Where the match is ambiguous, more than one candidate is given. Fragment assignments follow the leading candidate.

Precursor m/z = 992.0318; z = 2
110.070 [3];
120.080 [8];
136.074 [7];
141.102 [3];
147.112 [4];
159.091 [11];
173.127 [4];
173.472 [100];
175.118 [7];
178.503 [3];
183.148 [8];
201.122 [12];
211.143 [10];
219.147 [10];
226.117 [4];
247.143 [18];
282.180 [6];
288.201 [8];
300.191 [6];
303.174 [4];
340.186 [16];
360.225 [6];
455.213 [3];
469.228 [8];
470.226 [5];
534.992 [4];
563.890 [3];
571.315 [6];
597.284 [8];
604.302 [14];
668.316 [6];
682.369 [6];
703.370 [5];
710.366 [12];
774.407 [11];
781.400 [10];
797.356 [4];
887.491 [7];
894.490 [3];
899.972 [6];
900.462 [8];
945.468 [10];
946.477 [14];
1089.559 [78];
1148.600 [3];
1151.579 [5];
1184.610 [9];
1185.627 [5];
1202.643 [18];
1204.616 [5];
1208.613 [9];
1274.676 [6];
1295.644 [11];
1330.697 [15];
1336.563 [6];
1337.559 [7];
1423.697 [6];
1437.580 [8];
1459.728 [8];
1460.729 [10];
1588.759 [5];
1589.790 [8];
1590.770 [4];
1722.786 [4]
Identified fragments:
175.12 → y1 +R
303.17 → y2 +Q
1089.56 → y9
1202.64 → y10 +L
1330.70 → y12 +GA
1459.73 → y13 +E
1588.76 → y14 +E
899.97 → y16^2+ +PL
282.18 → b3 +IAP
710.37 → b7
781.40 → b8 +A
894.49 → b9 +L
1185.63 → y10-17
682.37 → a7
340.19 → int. PLE
469.23 → int. PLEE
597.28 → int. PLEEGA
136.07 → immonium Y
1460.73 → y13 isotope
Peptide call: IAPLEEGALPYNLAEVQR, almost certain
Elemental formula: C89H143N23O28
Monoisotopic mass: 1982.0473 Da
Error: +0.9 ppm
Intensity explained: 36%
Backbone bonds with an ion: 10 of 17
Order not shown by the fragments: I1-A2, P10-V16
Likely also present: SLVFDQSGTYLAVGGSDIR, charge 2, m/z 993.00; its peaks: b2 201.12, y2 288.20, b3 300.19, y6 604.30, y7 703.37, y8 774.41, y9 887.49, y12 1208.61, y13 1295.64, y14 1423.70

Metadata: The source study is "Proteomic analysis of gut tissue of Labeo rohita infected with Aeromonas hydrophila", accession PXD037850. Biological source: Labeo rohita. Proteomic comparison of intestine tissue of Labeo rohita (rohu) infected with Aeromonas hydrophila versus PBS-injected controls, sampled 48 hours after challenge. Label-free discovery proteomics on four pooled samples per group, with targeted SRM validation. SDS lysis, FASP trypsin digestion, C18 tip cleanup; 1 ug peptides on Easy-nLC 1200 with Orbitrap Fusion, 120 min gradient, DDA, label-free quantification. Experimental condition: material: intestine tissue; treatment: vehicle (PBS injection); time: 48 hours post infection. Protease for the digest: trypsin. Fragmentation by HCD; spectra measured on Orbitrap Fusion.